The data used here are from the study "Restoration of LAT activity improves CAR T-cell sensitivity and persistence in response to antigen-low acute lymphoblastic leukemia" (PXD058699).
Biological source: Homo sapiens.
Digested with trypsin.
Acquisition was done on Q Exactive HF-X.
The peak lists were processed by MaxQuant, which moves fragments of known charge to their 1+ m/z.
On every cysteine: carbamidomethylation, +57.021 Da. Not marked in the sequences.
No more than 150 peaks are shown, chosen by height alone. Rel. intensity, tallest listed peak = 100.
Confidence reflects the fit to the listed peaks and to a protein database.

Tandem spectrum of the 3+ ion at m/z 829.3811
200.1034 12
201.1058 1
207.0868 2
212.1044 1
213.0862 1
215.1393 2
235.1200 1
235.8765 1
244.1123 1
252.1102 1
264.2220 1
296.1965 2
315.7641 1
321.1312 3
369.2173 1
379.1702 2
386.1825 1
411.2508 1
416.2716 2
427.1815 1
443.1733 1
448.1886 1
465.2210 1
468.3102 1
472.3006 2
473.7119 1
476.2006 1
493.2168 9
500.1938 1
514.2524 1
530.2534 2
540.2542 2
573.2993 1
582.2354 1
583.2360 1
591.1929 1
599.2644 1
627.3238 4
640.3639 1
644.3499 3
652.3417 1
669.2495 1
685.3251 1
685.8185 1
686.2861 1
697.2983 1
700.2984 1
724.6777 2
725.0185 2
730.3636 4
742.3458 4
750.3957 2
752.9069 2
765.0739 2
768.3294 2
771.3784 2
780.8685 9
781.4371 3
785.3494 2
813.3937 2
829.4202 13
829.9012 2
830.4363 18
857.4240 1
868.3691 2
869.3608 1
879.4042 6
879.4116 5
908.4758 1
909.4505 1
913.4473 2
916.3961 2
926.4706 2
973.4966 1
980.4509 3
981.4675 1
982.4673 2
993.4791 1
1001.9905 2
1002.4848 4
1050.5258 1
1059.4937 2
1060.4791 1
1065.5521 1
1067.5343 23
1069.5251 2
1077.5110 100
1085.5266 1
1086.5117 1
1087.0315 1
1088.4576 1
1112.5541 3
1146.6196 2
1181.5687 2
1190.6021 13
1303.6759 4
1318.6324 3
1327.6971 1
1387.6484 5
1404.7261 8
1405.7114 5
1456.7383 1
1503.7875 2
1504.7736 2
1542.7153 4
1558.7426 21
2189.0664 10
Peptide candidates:
* AQWGS[Phospho]NMQVTLIPTHDSEVMR[Label:13C(6)] (99%)
PTMs: phosphorylation on S5 and a heavy SILAC label on R21
Calculated monoisotopic mass: 2485.1227 Da
Mass error: -0.5 ppm
Explained intensity: 45%
Cleavages seen: 12 of 20
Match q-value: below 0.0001
Protein: Microtubule-associated protein 1B (MAP1B, P46821)
Position in protein: 2410-2430
Order not shown by the fragments: A1-Q2, G4-Q8, S17-E18, V19-R21
Annotated peaks:
1077.5110 → y9
1190.6021 → y10
200.1034 → b2
2189.0664 → y19-H3PO4
1404.7261 → y12
879.4116 → y7
1303.6759 → y11
742.3458 → y6
627.3238 → y5
1002.4848 → y18-H3PO4++ iso1
980.4509 → y8
1503.7875 → y13
1001.9905 → y18-H3PO4++
1059.4937 → y9-H2O
215.1393 → TL internal
530.2534 → y9-H2O++
386.1825 → b3
1060.4791 → y9-NH3
652.3417 → y11++
411.2508 → y3
201.1058 → b2 iso1